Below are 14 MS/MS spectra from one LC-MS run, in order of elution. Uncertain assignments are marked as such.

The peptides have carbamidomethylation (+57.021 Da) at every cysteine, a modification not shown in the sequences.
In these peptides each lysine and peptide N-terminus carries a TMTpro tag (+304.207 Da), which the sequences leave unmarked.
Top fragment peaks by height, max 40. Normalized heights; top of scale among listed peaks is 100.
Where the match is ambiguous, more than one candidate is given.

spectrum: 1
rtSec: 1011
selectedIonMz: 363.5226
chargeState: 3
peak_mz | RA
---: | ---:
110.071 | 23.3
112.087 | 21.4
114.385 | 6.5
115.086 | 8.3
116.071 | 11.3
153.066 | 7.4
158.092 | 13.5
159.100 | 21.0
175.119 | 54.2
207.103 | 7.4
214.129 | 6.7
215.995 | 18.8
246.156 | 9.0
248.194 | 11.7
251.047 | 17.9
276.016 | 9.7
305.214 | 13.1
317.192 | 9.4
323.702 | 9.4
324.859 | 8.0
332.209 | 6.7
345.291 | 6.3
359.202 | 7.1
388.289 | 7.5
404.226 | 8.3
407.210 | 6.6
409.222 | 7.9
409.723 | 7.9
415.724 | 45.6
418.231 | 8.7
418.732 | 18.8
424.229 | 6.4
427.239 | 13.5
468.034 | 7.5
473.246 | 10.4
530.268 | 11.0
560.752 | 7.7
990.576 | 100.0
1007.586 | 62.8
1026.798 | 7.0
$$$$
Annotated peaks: imm R-NH3 = 112.087, y1-NH3 = 158.092, y3^2 = 159.100, y1 = 175.119, y2 = 246.156, tag ion = 305.214, y3 = 317.192, y4 = 404.226, y5-H3PO4 = 473.246, y6-H3PO4 = 530.268
Top hit: RGS(+79.97)SAAR
Confidence: probable, 85%
Other possibilities: RGSS(+79.97)AAR (outside chance, 10%)
Molecular formula: C34[13C]7H75N14[15N]2O16P

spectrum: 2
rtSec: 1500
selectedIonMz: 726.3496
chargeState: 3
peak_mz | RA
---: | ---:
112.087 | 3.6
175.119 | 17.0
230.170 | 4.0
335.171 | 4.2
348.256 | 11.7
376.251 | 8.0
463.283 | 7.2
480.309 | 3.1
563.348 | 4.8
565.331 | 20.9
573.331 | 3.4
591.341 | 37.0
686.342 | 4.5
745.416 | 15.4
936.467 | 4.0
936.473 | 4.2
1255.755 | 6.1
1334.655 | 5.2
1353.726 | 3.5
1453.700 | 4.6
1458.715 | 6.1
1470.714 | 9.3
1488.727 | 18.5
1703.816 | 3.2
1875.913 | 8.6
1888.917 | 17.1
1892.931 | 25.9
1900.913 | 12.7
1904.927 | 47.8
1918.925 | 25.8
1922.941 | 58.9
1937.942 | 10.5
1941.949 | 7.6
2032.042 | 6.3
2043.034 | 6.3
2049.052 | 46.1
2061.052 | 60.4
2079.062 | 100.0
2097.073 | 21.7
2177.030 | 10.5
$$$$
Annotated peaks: imm R-NH3 = 112.087, y1 = 175.119, a1 = 348.256, b1 = 376.251, b2 = 463.283, a3 = 563.348, y4 = 565.331, b3-H2O = 573.331, b3 = 591.341, b5 = 745.416, y8-H3PO4 = 936.473, y12-H3PO4 = 1334.655, y14-H3PO4 = 1488.727, y16-H3PO4 = 1703.816, parent = 2177.030
Top hit: ASQPGPTAESQSS(+79.97)PHRR
Confidence: favoured, 65%
Other possibilities: ASQPGPTAESQS(+79.97)SPHRR (outside chance, 15%); ASQPGPTAES(+79.97)QSSPHRR (outside chance, 10%)

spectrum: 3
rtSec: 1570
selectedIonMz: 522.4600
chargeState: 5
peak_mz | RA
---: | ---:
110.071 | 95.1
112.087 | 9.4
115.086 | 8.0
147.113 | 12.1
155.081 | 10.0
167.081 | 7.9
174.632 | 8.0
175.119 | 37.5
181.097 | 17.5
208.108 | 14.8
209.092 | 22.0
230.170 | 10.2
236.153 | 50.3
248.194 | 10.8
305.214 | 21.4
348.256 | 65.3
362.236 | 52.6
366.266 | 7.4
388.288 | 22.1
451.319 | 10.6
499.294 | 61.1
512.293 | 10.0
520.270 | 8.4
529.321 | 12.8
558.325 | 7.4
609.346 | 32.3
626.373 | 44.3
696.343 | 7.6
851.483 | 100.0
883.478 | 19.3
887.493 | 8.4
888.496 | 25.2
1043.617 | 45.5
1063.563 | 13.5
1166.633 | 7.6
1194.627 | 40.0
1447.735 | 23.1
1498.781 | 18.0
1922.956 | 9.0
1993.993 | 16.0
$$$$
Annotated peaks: imm H = 110.071, imm R-NH3 = 112.087, internal GP = 155.081, y1 = 175.119, tag ion = 305.214, b1 = 362.236, b2 = 499.294, y4-NH3 = 512.293, y4 = 529.321, b4-H2O = 609.346, y5 = 626.373, y8 = 851.483, y10 = 1063.563, a9 = 1166.633, b9 = 1194.627, b12-H3PO4 = 1447.735
Top hit: GHAGGQRPEPSS(+79.97)PDGPAPPTRR
Confidence: favoured, 75%
Other possibilities: GHAGGQRPEPS(+79.97)SPDGPAPPTRR (outside chance, 15%)

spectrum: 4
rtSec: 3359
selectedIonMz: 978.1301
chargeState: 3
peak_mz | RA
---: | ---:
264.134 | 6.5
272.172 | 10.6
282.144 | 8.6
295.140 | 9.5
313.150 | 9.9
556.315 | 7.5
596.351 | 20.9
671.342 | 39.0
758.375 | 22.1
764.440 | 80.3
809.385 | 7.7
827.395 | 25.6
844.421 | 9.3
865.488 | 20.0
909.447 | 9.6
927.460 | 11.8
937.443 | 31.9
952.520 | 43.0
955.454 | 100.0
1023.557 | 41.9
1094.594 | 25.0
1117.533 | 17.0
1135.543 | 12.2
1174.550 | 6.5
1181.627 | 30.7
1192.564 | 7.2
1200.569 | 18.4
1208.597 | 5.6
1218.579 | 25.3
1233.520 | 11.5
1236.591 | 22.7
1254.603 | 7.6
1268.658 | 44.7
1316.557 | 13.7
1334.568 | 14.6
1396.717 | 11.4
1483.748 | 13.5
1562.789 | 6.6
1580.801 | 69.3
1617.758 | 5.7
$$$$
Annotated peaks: y2 = 272.172, internal PSQ-H2O = 295.140, internal PSQ = 313.150, b2 = 556.315, y5 = 596.351, b3 = 671.342, b4 = 758.375, y7 = 764.440, b5-H3PO4 = 827.395, y8 = 865.488, y9 = 952.520, b6-H3PO4 = 955.454, y10 = 1023.557, y11 = 1094.594, y12 = 1181.627, b8-H2O = 1233.520, b9-H3PO4 = 1254.603, y13 = 1268.658, b9-H2O = 1334.568, y14 = 1396.717, y15 = 1483.748, y16-H2O = 1562.789, y16 = 1580.801
Top hit: NHDSS(+79.97)QPTTPSQSSAASTPAPNLPR
Confidence: probable, 90%
Other possibilities: none close
Molecular formula: C112[13C]7H192N35[15N]2O47P

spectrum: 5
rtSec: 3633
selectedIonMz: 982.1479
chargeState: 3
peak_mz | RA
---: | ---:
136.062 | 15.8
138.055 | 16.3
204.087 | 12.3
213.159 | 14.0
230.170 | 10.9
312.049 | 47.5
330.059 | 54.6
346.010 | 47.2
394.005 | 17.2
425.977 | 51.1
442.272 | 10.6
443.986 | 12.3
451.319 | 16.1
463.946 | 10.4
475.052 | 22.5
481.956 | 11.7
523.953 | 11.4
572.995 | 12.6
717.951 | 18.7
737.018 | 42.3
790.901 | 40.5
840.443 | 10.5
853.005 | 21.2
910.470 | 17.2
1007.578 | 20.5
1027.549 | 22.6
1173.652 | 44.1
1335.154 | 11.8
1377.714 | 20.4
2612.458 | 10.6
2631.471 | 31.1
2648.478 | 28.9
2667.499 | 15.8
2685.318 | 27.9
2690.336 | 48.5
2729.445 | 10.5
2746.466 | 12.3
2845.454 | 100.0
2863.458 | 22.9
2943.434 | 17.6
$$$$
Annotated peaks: b1 = 442.272, y1 = 451.319, y4 = 840.443, b6 = 1027.549
Top hit: HLTQQDT(+79.97)RPAEQSLDMEEK
Confidence: uncertain, 45%
Other possibilities: HLTQQDTRPAEQS(+79.97)LDMEEK (uncertain, 45%)

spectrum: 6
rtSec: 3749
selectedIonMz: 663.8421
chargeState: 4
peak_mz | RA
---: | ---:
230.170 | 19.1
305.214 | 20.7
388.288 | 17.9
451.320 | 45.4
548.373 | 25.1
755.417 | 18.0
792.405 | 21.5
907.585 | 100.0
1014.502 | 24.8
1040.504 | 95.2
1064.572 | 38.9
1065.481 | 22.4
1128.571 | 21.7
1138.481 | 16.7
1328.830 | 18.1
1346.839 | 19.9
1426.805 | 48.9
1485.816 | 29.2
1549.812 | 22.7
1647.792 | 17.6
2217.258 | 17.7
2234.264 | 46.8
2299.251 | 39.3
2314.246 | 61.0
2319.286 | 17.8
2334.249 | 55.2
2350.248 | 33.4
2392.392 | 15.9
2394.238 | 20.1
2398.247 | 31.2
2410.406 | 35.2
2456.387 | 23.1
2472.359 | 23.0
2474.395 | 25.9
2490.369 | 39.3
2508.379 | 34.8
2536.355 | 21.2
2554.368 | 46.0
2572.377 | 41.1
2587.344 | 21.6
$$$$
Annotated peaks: tag ion = 305.214, y1 = 451.320, b3-H3PO4 = 907.585, y7-NH3 = 1014.502, y8-CH4SO = 1064.572, y8 = 1128.571, b7-H3PO4 = 1426.805, y12-H3PO4 = 1549.812, y12 = 1647.792
Top hit: KST(+79.97)PVRS(+79.97)PGGSTM(+15.99)MK
Confidence: outside chance, 35%
Other possibilities: KS(+79.97)TPVRS(+79.97)PGGSTMM(+15.99)K (outside chance, 10%); KS(+79.97)TPVRS(+79.97)PGGSTM(+15.99)MK (outside chance, 10%)

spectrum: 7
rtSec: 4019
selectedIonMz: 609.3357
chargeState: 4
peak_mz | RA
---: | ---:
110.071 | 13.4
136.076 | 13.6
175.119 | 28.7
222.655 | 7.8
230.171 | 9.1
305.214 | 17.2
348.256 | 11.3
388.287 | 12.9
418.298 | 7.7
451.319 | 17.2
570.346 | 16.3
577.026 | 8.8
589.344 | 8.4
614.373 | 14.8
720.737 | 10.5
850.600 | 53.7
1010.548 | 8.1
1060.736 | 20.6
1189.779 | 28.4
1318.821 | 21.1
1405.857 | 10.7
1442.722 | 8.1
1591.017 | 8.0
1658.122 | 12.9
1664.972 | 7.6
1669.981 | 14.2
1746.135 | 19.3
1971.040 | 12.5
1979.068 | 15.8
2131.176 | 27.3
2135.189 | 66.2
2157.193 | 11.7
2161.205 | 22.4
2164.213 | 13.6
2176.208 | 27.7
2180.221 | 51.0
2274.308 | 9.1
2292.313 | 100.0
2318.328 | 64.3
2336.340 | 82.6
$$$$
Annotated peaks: y1 = 175.119, y3^2 = 222.655, tag ion = 305.214, b1 = 418.298, y5-H3PO4 = 614.373, b2 = 850.600, b4 = 1060.736, b5 = 1189.779, b6 = 1318.821, b7 = 1405.857
Top hit: LKPLEESSTETS(+79.97)LRR
Confidence: favoured, 75%
Other possibilities: LKPLEESSTET(+79.97)SLRR (outside chance, 20%)

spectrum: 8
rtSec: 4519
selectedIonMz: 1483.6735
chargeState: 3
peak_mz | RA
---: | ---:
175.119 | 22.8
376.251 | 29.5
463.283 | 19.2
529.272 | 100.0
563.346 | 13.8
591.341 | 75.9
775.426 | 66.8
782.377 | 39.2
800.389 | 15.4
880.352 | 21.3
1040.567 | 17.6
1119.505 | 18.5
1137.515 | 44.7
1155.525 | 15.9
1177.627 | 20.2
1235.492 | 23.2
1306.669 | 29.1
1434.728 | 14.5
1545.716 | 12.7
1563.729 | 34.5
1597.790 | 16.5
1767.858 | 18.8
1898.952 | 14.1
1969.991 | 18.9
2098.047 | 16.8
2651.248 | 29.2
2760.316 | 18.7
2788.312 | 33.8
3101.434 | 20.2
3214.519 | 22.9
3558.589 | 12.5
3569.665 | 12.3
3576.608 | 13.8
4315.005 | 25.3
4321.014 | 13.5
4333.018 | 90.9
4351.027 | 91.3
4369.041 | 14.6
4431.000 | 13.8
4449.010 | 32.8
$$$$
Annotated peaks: y1 = 175.119, b1 = 376.251, b2 = 463.283, y4 = 529.272, a3 = 563.346, b3 = 591.341, b5 = 775.426, y7-H3PO4 = 782.377, y7 = 880.352, b8 = 1040.567, y10-H3PO4 = 1137.515, b9 = 1177.627, y10 = 1235.492, b10 = 1306.669, b12 = 1434.728, y14-H3PO4 = 1563.729, b13 = 1597.790, b15-H2O = 1767.858, b16 = 1898.952, b17 = 1969.991, b18 = 2098.047, b23 = 2651.248, a24 = 2760.316, b24 = 2788.312, b27 = 3101.434, b28 = 3214.519, b31 = 3569.665, y33-H3PO4 = 3576.608, parent = 4449.010
Top hit: ASQPSPPAHEAGYSTLAQSYTSDHPSELPEEPSS(+79.97)PQER
Confidence: probable, 90%
Other possibilities: ASQPSPPAHEAGYSTLAQSYTSDHPSELPEEPS(+79.97)SPQER (outside chance, 10%)
Molecular formula: C181[13C]7H284N49[15N]2O72P

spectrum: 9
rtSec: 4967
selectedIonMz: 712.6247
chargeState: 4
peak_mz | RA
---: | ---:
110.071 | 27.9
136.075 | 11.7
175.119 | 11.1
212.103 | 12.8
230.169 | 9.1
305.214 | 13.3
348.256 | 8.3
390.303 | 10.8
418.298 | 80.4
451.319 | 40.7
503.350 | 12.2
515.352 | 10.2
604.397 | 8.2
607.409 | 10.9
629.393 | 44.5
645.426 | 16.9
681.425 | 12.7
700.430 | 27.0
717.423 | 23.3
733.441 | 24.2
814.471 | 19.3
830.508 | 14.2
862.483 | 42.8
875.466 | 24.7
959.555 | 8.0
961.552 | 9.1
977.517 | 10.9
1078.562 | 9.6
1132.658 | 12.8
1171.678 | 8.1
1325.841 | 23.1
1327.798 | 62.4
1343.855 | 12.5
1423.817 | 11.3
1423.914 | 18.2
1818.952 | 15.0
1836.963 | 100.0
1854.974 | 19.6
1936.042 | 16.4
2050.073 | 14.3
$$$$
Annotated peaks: imm H = 110.071, y1 = 175.119, internal PN = 212.103, tag ion = 305.214, a1 = 390.303, b1 = 418.298, b2 = 515.352, b3 = 629.393, b4 = 700.430, y6 = 717.423, b5 = 814.471, y7 = 830.508, y16-H3PO4^2 = 875.466, y8 = 959.555, y17-H3PO4 = 1836.963, y18-H3PO4 = 1936.042, y19-H3PO4 = 2050.073
Top hit: IPNANVSGSHRGS(+79.97)VQELSTIQIR
Confidence: uncertain, 50%
Other possibilities: IPNANVSGS(+79.97)HRGSVQELSTIQIR (uncertain, 40%)

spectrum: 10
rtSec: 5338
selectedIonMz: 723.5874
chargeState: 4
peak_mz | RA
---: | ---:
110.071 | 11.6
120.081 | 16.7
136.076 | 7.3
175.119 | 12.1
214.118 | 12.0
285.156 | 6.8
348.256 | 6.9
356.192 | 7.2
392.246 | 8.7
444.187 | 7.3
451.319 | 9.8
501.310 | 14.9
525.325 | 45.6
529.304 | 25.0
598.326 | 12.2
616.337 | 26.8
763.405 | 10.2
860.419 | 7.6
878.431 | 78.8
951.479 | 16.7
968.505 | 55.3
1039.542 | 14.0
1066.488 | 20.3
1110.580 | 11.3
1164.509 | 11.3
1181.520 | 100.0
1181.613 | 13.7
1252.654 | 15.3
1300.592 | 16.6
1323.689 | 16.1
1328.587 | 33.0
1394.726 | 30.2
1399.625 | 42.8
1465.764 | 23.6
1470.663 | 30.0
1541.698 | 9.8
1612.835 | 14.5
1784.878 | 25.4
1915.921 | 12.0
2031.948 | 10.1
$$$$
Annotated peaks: imm H = 110.071, imm F = 120.081, imm Y = 136.076, y1 = 175.119, internal AAA = 214.118, internal AAAA = 285.156, b1 = 392.246, a2 = 501.310, y4 = 525.325, b2 = 529.304, b3-H2O = 598.326, b3 = 616.337, b4 = 763.405, b5-H2O = 860.419, b5 = 878.431, y9-H3PO4 = 968.505, y10-H3PO4 = 1039.542, b7 = 1066.488, y11-H3PO4 = 1110.580, b8 = 1181.520, y12-H3PO4 = 1181.613, y13-H3PO4 = 1252.654, a9 = 1300.592, y14-H3PO4 = 1323.689, b9 = 1328.587, y15-H3PO4 = 1394.726, b10 = 1399.625, y16-H3PO4 = 1465.764, b11 = 1470.663, b12 = 1541.698, y17-H3PO4 = 1612.835, y19-H3PO4 = 1784.878, y20-H3PO4 = 1915.921
Top hit: SHSFDMGDFAAAAAAAPGGYS(+79.97)PPRR
Confidence: secure, 99%
Other possibilities: none close
Molecular formula: C117[13C]7H185N34[15N]2O40PS

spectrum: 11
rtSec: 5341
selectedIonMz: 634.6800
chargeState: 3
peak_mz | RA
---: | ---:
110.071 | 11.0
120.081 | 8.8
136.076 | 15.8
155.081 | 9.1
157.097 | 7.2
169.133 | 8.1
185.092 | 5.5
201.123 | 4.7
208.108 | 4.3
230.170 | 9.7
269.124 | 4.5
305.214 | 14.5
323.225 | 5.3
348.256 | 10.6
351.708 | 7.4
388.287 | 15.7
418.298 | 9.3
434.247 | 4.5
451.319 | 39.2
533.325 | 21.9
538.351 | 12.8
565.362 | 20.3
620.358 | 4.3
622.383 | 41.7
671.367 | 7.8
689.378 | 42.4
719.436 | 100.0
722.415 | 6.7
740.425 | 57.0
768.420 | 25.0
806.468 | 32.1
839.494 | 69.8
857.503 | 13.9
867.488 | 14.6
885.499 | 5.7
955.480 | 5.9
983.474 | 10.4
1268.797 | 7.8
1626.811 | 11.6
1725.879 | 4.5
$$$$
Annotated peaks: internal PG = 155.081, internal SP-CO = 157.097, internal SP = 185.092, internal LS = 201.123, internal PGN = 269.124, tag ion = 305.214, y4-NH3^2 = 351.708, b1 = 418.298, y1 = 451.319, b2 = 533.325, y2 = 565.362, b3 = 620.358, y3 = 622.383, b4-H3PO4 = 689.378, y4 = 719.436, y5 = 806.468, b6-H3PO4 = 885.499, a6 = 955.480, b6 = 983.474
Top hit: LDSS(+79.97)PVLSPGNK
Confidence: secure, 98%
Other possibilities: none close
Molecular formula: C68[13C]14H139N16[15N]4O28P

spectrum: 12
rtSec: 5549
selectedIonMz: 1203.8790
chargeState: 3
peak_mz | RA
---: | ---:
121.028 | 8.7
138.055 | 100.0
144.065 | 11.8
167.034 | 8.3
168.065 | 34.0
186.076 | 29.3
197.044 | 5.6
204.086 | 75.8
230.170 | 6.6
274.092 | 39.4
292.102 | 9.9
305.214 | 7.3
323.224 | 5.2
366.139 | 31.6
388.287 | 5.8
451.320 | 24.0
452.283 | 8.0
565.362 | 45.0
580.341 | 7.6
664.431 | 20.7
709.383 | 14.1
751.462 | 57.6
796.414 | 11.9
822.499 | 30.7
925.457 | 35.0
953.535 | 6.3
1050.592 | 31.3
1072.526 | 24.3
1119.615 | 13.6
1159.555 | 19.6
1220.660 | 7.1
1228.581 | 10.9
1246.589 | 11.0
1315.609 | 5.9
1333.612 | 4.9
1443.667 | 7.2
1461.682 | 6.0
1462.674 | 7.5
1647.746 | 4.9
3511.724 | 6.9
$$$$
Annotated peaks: tag ion = 305.214, y1 = 451.320, b1 = 452.283, y2 = 565.362, b2 = 580.341, y3 = 664.431, b3 = 709.383, y4 = 751.462, b4 = 796.414, y5 = 822.499, b5 = 925.457, y6 = 953.535, y7 = 1050.592, b6 = 1072.526, y8-H3PO4 = 1119.615, b7 = 1159.555, y9-H3PO4 = 1220.660, b8-H2O = 1228.581, b8 = 1246.589, b9-H2O = 1315.609, b9 = 1333.612, b10-H2O = 1443.667, b10 = 1461.682, b10 13C = 1462.674, b12 = 1647.746
Top hit: FQESEFSSSQGEDENSAQTS(+79.97)PMASVNK
Confidence: secure, 98%
Other possibilities: none close
Molecular formula: C135[13C]14H232N35[15N]4O60PS

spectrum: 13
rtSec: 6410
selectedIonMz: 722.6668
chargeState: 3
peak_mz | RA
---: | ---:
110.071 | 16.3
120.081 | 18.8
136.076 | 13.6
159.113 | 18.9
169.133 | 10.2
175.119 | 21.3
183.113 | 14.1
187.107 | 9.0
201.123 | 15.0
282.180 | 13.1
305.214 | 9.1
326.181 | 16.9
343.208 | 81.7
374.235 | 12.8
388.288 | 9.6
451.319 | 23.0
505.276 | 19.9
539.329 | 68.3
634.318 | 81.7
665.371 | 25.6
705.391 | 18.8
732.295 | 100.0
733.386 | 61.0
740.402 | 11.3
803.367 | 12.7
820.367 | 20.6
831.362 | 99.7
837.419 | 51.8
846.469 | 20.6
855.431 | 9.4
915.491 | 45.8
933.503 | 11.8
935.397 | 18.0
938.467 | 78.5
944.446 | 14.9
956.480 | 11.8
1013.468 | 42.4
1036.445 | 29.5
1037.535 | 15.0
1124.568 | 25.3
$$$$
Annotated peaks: internal SV-CO = 159.113, y1 = 175.119, internal LS-H2O = 183.113, internal SV = 187.107, internal LS = 201.123, tag ion = 305.214, y3-NH3 = 326.181, y3 = 343.208, b2-H3PO4 = 505.276, y5 = 539.329, b3-H3PO4 = 634.318, y7-H3PO4 = 665.371, b3 = 732.295, b4-H3PO4 = 733.386, a4 = 803.367, y8 = 820.367, b4 = 831.362, y9-H3PO4 = 837.419, b5-H3PO4 = 846.469, b6-H3PO4 = 933.503, y9 = 935.397, y10-H3PO4 = 938.467, b5 = 944.446, b6-H2O = 1013.468, y10 = 1036.445, y11-H3PO4 = 1037.535, y12-H3PO4 = 1124.568
Top hit: S(+79.97)MEVLSVTDGGS(+79.97)PVPAR
Confidence: secure, 99%
Other possibilities: none close
Molecular formula: C79[13C]7H147N21[15N]2O35P2S

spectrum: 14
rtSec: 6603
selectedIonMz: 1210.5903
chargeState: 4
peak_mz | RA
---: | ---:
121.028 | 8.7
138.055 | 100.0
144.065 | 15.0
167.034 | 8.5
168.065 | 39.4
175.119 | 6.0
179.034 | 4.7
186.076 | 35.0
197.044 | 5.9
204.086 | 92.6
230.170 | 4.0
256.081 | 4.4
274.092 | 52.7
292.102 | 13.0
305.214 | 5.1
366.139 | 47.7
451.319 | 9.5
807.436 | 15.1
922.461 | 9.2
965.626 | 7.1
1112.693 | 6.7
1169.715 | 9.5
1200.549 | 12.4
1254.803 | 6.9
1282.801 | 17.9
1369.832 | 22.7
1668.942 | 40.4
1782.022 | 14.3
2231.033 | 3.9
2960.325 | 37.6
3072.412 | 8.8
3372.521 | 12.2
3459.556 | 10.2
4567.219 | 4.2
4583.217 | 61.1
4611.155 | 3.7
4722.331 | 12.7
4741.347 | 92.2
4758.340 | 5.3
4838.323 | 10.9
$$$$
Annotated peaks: y1 = 175.119, tag ion = 305.214, y7 = 807.436, y8 = 922.461, b3 = 965.626, b4 = 1112.693, b5 = 1169.715, y10 = 1200.549, a6 = 1254.803, b6 = 1282.801, b7 = 1369.832, b10 = 1668.942, b11 = 1782.022, y27-H3PO4 = 2960.325, y31-H3PO4 = 3372.521, y32-H3PO4 = 3459.556, b37-H3PO4 = 4567.219
Top hit: VKEFGISPSDIPFSQGSGSRPDLS(+79.97)PSYDYDDFSPSITR
Confidence: uncertain, 40%
Other possibilities: VKEFGISPSDIPFSQGSGSRPDLSPS(+79.97)YDYDDFSPSITR (outside chance, 15%); VKEFGISPSDIPFSQGSGS(+79.97)RPDLSPSYDYDDFSPSITR (outside chance, 10%); VKEFGISPSDIPFS(+79.97)QGSGSRPDLSPSYDYDDFSPSITR (outside chance, 10%)

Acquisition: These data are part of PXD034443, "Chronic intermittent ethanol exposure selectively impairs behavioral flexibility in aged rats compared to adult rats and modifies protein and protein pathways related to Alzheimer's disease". The specimen is from Rattus norvegicus. Sample conditions: material: hippocampus; time: aged (70 weeks old at start); extract: phosphopeptide enrichment; tmt mix: ethanol gavage and water gavage rats; fraction: 4. Proteins were digested with trypsin. The mass spectrometer used for acquisition was Q Exactive HF.